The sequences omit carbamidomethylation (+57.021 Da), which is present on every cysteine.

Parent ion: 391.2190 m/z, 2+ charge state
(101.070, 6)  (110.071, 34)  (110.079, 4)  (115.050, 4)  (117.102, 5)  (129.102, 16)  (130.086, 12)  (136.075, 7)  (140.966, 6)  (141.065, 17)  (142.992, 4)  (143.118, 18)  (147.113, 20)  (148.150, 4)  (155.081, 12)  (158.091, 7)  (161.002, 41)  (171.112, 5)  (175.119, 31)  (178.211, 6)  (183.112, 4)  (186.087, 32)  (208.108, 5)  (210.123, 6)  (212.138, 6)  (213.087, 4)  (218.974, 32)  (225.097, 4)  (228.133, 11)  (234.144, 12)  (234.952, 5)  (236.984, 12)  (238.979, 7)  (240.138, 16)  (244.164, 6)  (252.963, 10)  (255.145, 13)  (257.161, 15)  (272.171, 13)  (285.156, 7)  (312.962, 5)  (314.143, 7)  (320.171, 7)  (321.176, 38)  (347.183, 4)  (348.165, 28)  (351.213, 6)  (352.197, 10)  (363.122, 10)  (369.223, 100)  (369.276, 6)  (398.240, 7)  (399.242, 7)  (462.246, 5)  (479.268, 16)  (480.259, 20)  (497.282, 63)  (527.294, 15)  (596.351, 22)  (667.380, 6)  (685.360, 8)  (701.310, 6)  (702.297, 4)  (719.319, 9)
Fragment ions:
y1+	175.119
y2+	272.171
y3+	369.223
y4+	497.282
y5+	596.351
b2+	115.050
b3+	186.087
b4+	285.156
y2-NH3+	255.145
y3-H2O+	351.213
y3-NH3+	352.197
y4-H2O+	479.268
y4-NH3+	480.259
a3+	158.091
a4+	257.161
GAV internal	228.133
Q immonium	101.070
Candidate peptides: {"GGAVQPPR": 0.99}
Calculated monoisotopic mass: 780.4242 Da
Backbone bonds with an ion: 6 of 7
Precursor neutral mass: 780.423 Da

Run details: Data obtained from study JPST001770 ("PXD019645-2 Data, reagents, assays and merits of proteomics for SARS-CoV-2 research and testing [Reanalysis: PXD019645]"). The enzyme used for digestion was trypsin. The experiment used Orbitrap Fusion Lumos as its mass spectrometer.